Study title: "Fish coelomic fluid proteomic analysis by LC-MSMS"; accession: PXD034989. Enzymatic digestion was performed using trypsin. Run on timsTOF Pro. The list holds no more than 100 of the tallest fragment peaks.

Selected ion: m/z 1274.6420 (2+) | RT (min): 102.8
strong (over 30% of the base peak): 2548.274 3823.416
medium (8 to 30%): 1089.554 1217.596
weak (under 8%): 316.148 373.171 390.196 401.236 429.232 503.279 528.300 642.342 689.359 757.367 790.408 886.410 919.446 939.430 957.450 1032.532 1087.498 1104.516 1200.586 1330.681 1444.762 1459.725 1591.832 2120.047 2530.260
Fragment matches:
ion	m/z
y3 +QDK	390.196
y4 +I	503.279
y5 +W	689.359
y6 +T	790.408
y7 +E	919.446
y8 +L	1032.532
y9 +G	1089.554
y12 +LLE	1444.762
y13 +F	1591.832
y18	2120.047
b3 +SDL	316.148
b4 +I	429.232
b5 +V	528.300
b6 +N	642.342
b7 +D	757.367
b8 +E	886.410
b9 +A	957.450
b10 +F	1104.516
b11 +L	1217.596
b12 +L	1330.681
b13 +E	1459.725
y3-NH3	373.171
b9-H2O	939.430
b10-NH3	1087.498
a4	401.236
parent	2548.274
Top candidate: SDLIVNDEAFLLEGLETWIQDK - 0.99
Bond coverage: 17 of 21; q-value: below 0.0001; Measured neutral mass: 2547.269 Da